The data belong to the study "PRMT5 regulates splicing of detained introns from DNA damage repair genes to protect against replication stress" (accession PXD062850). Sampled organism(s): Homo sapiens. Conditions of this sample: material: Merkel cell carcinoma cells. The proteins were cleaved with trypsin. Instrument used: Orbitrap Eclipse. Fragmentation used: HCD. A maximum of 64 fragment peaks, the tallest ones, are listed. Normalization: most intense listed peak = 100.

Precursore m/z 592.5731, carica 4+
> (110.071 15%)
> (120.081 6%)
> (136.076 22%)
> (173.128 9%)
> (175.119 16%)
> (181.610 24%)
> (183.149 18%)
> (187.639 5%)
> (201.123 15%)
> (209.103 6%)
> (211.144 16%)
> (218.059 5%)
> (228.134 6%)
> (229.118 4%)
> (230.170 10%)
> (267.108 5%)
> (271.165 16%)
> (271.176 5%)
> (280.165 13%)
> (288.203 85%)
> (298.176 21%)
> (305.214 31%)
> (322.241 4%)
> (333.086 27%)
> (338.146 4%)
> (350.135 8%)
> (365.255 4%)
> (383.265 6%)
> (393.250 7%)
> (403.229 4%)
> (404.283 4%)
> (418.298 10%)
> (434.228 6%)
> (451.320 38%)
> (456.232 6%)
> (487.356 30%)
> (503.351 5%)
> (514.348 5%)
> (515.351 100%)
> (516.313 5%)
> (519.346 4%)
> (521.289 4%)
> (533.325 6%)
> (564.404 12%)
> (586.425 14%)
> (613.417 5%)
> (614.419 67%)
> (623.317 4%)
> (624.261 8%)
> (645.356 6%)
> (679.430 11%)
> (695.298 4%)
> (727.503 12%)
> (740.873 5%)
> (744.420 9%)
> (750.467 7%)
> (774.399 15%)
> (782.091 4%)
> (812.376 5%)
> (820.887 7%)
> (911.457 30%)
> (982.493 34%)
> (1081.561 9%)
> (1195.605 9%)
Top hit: (tmtpro)-PLVLC(cam)GDLNVAHEEIDLR [0.99]
Molecular formula: C97[13C]7H172N26[15N]2O32S; Precursor mass error: +1.9 ppm; Explained intensity: 63%; Bonds covered: 14 of 17; Neutral mass: 2366.263 Da
Identified fragments: 110.071: immonium H, 175.119: y1, 201.123: internal-DL-CO, 209.103: internal-AH, 218.059: internal-C(cam)G, 228.134: internal-LN, 229.118: internal-DL, 267.108: internal-HE, 271.176: y2-NH3, 288.203: y2, 305.214: cleaved tag, 333.086: internal-C(cam)GD, 338.146: internal-AHE, 403.229: y3, 456.232: y7^2, 487.356: a2, 515.351: b2, 516.313: y4, 586.425: a3, 614.419: b3, 645.356: y5, 727.503: b4, 740.873: y13^2, 774.399: y6, 812.376: y14-NH3^2, 820.887: y14^2, 911.457: y7, 982.493: y8, 1081.561: y9, 1195.605: y10